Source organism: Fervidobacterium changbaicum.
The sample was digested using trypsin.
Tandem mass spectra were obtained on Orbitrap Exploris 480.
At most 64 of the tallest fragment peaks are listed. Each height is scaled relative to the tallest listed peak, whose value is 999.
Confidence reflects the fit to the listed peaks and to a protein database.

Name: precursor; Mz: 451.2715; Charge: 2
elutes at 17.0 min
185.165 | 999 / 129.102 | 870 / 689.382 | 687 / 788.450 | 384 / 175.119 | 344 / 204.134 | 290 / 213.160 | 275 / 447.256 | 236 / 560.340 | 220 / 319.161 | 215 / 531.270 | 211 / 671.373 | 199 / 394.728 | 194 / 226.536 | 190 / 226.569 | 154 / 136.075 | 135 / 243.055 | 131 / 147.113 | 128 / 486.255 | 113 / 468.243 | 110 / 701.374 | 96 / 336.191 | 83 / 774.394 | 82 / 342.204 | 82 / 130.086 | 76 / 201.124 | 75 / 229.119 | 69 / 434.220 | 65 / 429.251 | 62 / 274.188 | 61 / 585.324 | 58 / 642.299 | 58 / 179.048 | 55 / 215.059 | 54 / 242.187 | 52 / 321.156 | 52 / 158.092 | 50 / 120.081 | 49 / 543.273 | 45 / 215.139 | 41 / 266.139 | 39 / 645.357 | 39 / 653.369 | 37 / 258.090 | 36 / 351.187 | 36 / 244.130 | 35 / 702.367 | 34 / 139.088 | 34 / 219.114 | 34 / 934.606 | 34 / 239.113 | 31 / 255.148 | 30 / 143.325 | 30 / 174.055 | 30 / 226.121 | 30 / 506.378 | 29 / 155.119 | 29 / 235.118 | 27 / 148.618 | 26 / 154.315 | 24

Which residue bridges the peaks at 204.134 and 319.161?
Difference 115.027, in line with aspartate (D) (residue mass 115.027).

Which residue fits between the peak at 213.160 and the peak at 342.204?
The match is glutamate (E): gap 129.044, residue mass 129.043.

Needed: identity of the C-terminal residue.
That is lysine (K).

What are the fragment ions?
147.113 y1; 204.134 y2; 319.161 y3; 447.256 y4; 560.340 y5; 689.382 y6; 788.450 y7; 394.728 y7^2; 213.160 b2; 342.204 b3; 129.102 y1-H2O; 130.086 y1-NH3; 671.373 y6-H2O; 336.191 y6-H2O^2; 185.165 a2; 201.124 int. VE-CO; 229.119 int. VE; 242.187 int. IK; 244.130 int. KD; 486.255 int. EIKD

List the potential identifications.
  IVEIKDGK [99%]

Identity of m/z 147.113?
Identity of m/z 147.113: y1 - the last residue (K), charge 1+.

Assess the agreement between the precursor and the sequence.
Calculated m/z: 451.2713; error: +0.5 ppm.

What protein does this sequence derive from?
Acetamidase (CBS1_08860, A0ABX5QTK5), residues 113 to 120.